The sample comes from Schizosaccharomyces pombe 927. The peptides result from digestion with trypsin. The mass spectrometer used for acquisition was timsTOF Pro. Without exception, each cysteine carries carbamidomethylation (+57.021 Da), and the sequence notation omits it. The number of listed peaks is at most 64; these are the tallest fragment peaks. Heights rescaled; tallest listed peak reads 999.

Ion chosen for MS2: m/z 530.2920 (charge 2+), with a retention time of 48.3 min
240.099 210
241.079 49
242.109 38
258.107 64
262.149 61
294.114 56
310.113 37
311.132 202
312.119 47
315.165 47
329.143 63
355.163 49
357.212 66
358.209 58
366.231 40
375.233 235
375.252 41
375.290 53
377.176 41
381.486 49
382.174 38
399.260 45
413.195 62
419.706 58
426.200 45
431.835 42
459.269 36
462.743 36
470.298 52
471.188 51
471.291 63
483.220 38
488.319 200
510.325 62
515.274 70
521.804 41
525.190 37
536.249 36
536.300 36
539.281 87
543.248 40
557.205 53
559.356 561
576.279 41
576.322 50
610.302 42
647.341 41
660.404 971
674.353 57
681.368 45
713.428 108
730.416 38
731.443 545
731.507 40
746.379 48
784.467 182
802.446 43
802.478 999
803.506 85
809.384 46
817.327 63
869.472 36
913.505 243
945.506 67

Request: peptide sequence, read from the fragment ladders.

The neutral mass calculated from the precursor m/z 530.2920 and charge 2+ is 1058.569 Da.

y series from the C-terminal end, starting value H2O + H+ (19.018):
y2 262.149: +243.131 = a gap that may be D + K, or R + S (this step gives no order)
y3 375.233: +113.084 = L/I
y4 488.319: +113.086 = L/I
y5 559.356: +71.037 = A
y6 660.404: +101.048 = T
y7 731.443: +71.039 = A
y8 802.478: +71.035 = A
Subtract the last y ion from the whole peptide (MH+): 257.10 = a gap that may be A + W, or C(+57.02) + P, or E + Q (this step gives no order)

b ions in order from the N-terminus, measured from a proton (1.007):
b2 258.107: +257.100 = a gap that may be A + W, or C(+57.02) + P, or E + Q (this step gives no order)
b3 329.143: +71.036 = A

So far the sequence reads [257.100]AATALL[243.131], with masses in place of the unread parts. I and L are not distinguished.

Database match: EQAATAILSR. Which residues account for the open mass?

257.100: EQ, 257.101 by calculation
243.131: SR, 243.133 by calculation
The whole peptide comes to 1058.572 Da, against 1058.569 measured.

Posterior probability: 0.99
Matched peaks: 802.478 = y8 | 660.404 = y6 | 559.356 = y5 | 731.443 = y7 | 913.505 = y9-NH3 | 375.233 = y3 | 240.099 = b2-H2O | 311.132 = b3-H2O | 488.319 = y4 | 784.467 = y8-H2O | 713.428 = y7-H2O | 357.212 = y7-H2O++ | 258.107 = b2 | 471.291 = y4-NH3 | 329.143 = b3 | 262.149 = y2 | 358.209 = y3-NH3 | 241.079 = b2-NH3 | 312.119 = b3-NH3 | 315.165 = internal AATA | 399.260 = internal TAIL | 366.231 = y7++ | 382.174 = b4-H2O | 483.220 = b5-H2O